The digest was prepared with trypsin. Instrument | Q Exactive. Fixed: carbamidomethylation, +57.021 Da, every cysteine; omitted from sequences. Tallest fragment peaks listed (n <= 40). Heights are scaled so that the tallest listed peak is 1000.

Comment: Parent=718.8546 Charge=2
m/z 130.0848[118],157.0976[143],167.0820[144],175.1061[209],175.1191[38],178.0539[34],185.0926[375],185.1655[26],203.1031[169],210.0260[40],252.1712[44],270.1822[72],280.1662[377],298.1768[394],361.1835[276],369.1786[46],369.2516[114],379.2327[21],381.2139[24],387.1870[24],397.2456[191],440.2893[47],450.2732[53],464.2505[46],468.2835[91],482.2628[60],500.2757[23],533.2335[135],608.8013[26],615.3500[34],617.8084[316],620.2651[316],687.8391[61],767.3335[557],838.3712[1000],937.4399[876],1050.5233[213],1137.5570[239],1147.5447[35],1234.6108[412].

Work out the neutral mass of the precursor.
Multiplying (m/z − 1.00728) by 2 gives a neutral mass of 1435.695 Da.

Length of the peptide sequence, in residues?
14 residues.

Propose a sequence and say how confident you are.
TTPSIVAFSGDGER
Chance of being right: 99%

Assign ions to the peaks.
y1 175.1191, y3 361.1835, y5 533.2335, y6 620.2651, y7 767.3335, y8 838.3712, y9 937.4399, y10 1050.5233, y11 1137.5570, y12 1234.6108, y12 2+ 617.8084, b2 203.1031, b4 387.1870, b5 500.2757, y12-H2O 2+ 608.8013, b2-H2O 185.0926, b4-H2O 369.1786, b5-H2O 482.2628, a2 175.1061, int. PSI-H2O 280.1662, int. PSI 298.1768, int. PSIV 397.2456, int. PSIVA 468.2835, int. PSIVAF 615.3500

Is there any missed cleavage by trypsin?
It has none.